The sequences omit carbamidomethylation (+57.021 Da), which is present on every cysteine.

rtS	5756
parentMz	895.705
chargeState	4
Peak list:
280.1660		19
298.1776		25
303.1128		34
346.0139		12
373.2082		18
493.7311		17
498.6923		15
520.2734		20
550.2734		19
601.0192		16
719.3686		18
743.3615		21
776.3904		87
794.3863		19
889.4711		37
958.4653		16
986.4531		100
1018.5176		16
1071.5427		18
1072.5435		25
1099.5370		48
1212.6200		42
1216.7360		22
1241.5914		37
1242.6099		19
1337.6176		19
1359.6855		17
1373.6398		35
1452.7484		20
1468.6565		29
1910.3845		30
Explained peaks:
- y5, 520.2734
- y7, 719.3686
- y8, 776.3904
- y9, 889.4711
- y10, 1018.5176
- y13, 1337.6176
- y14, 1468.6565
- b7, 743.3615
- b9, 986.4531
- b9++, 493.7311
- b10, 1099.5370
- b10++, 550.2734
- b11, 1212.6200
- b12, 1359.6855
- a10, 1071.5427
- int SPL-H2O, 280.1660
- int SPL, 298.1776
Peptide matches:
* LRATGEDENILFSPLSIALAMGMMELGAQGSTQK, fairly confident, 90%
Elemental formula: C153H255N41O51S3 | Calculated monoisotopic mass: 3578.7783 Da | Matched intensity: 63% | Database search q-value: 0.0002 | Observed mass: 3578.791 Da | Residues the ladder does not order: L1-D7, E8-N9, S13-A20, G22-M24, A28-Q29, G30-K34

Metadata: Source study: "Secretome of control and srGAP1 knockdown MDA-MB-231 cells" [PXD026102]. The sample material stems from Homo sapiens. enzyme=trypsin. Data were collected on Q Exactive HF.